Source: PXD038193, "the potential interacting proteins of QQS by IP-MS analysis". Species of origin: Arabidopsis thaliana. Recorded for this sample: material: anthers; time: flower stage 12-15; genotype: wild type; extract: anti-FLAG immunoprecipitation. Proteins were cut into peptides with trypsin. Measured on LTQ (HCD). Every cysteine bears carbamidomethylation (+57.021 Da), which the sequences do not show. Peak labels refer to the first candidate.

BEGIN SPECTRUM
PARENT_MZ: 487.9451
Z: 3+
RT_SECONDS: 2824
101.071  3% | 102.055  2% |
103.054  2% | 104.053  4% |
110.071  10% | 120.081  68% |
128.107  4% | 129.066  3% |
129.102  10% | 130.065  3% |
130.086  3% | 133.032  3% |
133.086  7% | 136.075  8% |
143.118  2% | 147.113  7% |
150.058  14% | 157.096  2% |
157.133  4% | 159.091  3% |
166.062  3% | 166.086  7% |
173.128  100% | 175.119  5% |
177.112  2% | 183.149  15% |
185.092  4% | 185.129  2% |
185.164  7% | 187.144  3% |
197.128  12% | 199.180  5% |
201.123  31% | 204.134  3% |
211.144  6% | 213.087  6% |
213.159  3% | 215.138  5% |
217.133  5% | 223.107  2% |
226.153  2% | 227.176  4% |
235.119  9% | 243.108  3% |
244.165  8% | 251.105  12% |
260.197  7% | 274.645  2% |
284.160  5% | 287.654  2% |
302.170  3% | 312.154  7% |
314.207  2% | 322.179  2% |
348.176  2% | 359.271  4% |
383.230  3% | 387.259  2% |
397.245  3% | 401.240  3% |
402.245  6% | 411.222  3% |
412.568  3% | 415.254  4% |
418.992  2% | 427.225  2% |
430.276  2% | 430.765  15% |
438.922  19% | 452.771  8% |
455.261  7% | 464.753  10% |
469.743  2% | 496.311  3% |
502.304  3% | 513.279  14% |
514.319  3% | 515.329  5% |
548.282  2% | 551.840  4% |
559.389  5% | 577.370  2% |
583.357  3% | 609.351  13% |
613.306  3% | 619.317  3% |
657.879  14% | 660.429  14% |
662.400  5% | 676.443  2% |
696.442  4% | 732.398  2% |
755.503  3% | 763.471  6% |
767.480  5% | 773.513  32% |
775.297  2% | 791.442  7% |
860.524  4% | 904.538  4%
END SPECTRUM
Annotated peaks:
* 147.113 = y1 +K
* 244.165 = y2 +P
* 455.261 = y4 +PN
* 583.357 = y5 +K
* 696.442 = y6 +L
* 767.480 = y7 +A
* 904.538 = y8 +H
* 452.771 = y8^2
* 502.304 = y9^2 +V
* 551.840 = y10^2 +V
* 609.351 = y11^2 +D
* 657.879 = y12^2 +P
* 438.922 = y12^3
* 348.176 = b6^2
* 129.102 = y1-H2O
* 130.086 = y1-NH3
* 226.153 = y2-H2O
* 217.133 = a2
* 312.154 = internal PDV
* 411.222 = internal PDVV
* 548.282 = internal PDVVH
* 619.317 = internal PDVVHA
* 110.071 = imm(H)
* 120.081 = imm(F)
Best hit: FPDVVHALKPNPK, very strong
Modifications: none | Monoisotopic mass: 1460.8140 Da | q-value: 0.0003 | Neutral mass: 1460.813 Da